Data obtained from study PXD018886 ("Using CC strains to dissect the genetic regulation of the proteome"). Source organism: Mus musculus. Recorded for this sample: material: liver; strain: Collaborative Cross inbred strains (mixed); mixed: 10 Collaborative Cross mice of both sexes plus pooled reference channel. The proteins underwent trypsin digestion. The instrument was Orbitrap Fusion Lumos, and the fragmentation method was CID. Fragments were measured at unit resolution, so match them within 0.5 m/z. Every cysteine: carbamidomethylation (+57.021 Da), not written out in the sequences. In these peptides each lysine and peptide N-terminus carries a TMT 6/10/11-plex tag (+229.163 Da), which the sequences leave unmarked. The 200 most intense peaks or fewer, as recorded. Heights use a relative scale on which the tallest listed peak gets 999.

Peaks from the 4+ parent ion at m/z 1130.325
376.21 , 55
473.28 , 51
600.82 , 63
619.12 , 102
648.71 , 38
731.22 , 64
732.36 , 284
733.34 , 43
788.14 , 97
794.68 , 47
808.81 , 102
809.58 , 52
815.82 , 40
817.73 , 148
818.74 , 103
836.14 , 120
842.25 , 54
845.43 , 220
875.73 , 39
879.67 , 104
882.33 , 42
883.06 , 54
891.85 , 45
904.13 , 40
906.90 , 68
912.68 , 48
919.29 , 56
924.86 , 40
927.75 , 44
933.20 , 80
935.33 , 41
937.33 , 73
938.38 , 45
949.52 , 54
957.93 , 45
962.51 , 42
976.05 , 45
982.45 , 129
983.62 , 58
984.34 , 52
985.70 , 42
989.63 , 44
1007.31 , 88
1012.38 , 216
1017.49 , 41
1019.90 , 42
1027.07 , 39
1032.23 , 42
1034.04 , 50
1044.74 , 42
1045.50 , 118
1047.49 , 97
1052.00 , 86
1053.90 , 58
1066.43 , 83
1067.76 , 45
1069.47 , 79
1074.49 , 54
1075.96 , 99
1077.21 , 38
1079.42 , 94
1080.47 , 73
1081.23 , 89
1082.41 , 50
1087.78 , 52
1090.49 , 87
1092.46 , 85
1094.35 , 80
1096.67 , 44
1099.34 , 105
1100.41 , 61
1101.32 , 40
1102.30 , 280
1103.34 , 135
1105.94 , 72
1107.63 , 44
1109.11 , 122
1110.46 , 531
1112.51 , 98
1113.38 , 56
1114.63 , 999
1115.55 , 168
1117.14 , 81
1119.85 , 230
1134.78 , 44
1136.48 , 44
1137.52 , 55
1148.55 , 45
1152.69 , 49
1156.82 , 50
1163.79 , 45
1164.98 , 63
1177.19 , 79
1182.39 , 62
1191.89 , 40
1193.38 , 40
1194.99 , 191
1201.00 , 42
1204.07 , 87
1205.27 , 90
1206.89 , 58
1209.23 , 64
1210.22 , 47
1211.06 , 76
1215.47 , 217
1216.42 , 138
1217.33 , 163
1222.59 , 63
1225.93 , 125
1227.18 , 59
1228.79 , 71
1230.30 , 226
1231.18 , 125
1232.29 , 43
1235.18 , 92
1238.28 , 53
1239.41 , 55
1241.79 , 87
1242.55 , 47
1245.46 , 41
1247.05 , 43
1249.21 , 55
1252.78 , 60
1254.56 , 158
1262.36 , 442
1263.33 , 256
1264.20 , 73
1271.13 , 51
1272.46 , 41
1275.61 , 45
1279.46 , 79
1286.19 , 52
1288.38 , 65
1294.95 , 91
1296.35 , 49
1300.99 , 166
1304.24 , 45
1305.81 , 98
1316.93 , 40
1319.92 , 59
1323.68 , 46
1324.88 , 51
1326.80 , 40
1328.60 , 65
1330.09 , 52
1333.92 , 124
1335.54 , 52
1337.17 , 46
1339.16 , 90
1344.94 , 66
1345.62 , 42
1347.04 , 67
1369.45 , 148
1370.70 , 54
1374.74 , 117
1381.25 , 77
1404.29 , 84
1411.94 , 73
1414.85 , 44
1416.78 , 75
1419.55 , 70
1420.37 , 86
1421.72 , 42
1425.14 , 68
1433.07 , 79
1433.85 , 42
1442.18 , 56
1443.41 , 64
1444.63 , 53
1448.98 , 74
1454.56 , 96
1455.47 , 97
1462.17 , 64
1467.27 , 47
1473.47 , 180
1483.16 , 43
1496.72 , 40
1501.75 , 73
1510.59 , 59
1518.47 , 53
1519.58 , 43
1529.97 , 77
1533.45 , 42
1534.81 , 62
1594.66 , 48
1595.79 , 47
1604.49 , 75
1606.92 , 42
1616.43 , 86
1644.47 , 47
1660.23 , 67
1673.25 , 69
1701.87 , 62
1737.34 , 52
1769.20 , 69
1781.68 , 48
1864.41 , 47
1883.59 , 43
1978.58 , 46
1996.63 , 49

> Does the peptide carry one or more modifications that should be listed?
Yes; oxidation on M26.

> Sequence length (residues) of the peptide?
It contains 33 residues.

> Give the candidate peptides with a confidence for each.
* AGEYSVTYDGFNTFTIPKTDYDNFLM[Oxidation]AHLINEK, 99%

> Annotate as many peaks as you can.
- 1262.36: y17++
- 732.36: y4+
- 845.43: y5+
- 1215.47: b9+
- 1254.56: b10-H2O+
- 1369.45: y19++
- 1216.42: b9+ 13C
- 982.45: y6+
- 1225.93: b18++
- 1333.92: b20++
- 879.67: y18+++
- 619.12: y3+
- 1047.49: b17++
- 788.14: y11++
- 937.33: b7+
- 1419.55: b11+
- 983.62: y6+ 13C
- 376.21: y1+
- 1781.68: b14+
- 938.38: b7+ 13C
- 733.34: y4+ 13C
- 1272.46: b10+

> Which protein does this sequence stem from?
Major urinary protein 11 (Mup11, P04938), residues 96 to 128; the same sequence is also encoded elsewhere (other genes: 16).

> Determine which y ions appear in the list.
y1, y3, y4, y5, y6, y11, y17, y18 and y19.